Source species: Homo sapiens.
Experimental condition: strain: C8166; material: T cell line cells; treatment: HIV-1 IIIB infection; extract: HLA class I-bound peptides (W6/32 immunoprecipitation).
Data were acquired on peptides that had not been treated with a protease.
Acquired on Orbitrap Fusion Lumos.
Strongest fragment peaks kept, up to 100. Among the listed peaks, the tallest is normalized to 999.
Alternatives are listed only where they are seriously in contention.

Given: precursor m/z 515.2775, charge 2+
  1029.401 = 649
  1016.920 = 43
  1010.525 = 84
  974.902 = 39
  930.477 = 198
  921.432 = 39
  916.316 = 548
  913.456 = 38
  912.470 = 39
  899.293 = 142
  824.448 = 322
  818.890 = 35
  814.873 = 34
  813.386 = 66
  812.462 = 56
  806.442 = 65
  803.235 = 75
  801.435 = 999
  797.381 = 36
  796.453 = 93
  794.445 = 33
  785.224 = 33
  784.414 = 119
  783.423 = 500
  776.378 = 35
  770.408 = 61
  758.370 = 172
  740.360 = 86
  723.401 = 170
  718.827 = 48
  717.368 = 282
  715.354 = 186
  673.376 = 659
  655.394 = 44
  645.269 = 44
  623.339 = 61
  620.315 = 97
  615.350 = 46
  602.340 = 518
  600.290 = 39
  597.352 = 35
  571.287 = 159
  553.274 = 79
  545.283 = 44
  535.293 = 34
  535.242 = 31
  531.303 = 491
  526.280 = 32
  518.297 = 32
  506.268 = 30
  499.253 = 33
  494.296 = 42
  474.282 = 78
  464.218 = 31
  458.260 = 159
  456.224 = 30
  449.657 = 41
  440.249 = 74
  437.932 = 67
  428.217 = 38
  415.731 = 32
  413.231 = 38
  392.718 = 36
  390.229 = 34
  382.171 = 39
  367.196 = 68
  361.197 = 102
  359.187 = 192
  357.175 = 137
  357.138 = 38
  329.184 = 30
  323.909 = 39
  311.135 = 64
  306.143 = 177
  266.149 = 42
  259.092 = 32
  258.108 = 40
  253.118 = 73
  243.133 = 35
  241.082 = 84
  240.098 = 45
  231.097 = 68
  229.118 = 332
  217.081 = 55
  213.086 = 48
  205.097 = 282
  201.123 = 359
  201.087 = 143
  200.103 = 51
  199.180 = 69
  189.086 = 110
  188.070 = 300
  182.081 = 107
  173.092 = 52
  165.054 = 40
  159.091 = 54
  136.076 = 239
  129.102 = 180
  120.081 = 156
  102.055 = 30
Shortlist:
1. VEQAAGLRW - 0.99
PTMs: none | Calculated mass: 1028.5403 Da | Precursor mass error: +0.1 ppm | Backbone bonds with an ion: 8 of 8 | Source protein: Twinkle mtDNA helicase (TWNK, Q96RR1) | Residues whose order the peaks leave open: none
Fragment matches: 102.055 (Imm-E), 159.091 (Imm-W), 200.103 (internal AAG), 201.123 (a(2)), 205.097 (y(1)), 229.118 (b(2)), 329.184 (a(3)), 357.175 (b(3)), 361.197 (y(2)), 413.231 (b(8)++), 428.217 (b(4)), 474.282 (y(3)), 499.253 (b(5)), 506.268 (p-H2O++), 531.303 (y(4)), 602.340 (y(5)), 673.376 (y(6)), 784.414 (y(7)-NH3), 801.435 (y(7)), 912.470 (y(8)-H2O), 913.456 (y(8)-NH3), 930.477 (y(8))